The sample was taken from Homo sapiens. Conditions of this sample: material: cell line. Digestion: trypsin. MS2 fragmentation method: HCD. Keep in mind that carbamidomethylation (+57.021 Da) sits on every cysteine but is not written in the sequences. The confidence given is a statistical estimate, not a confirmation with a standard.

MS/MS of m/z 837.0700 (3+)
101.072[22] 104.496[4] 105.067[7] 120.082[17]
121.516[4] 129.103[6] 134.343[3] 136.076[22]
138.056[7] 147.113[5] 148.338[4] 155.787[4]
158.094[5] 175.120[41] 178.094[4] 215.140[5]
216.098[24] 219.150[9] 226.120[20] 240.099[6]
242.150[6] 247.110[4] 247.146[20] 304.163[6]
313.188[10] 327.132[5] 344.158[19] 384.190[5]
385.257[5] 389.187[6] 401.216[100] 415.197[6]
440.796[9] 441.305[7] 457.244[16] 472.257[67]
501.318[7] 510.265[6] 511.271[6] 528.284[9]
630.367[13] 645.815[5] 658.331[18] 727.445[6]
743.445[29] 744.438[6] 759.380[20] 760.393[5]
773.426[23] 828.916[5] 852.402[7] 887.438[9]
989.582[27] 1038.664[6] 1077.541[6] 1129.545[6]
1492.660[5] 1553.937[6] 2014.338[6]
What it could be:
  SQQLAPQYTYAQ(deam)GGQQTWAPER (prob. 40%)
  SQQLAPQYTYAQGGQQTWAPER via the M+1 peak (prob. 30%)
  SQQLAPQ(deam)YTYAQGGQQTWAPER (prob. 25%)
Identified fragments (top candidate): imm. Q = 101.072 | imm. Y = 136.076 | y1-NH3 = 158.094 | y1 = 175.120 | b2 = 216.098 | PQ internal = 226.120 | QL internal = 242.150 | y2 = 304.163 | QLA internal = 313.188 | b3-NH3 = 327.132 | b3 = 344.158 | y3-NH3 = 384.190 | PQY internal = 389.187 | y3 = 401.216 | GQQT internal = 415.197 | b4 = 457.244 | y4 = 472.257 | b5-H2O = 510.265 | b5 = 528.284 | y5 = 658.331 | y6 = 759.380 | y7 = 887.438 | y10 = 1129.545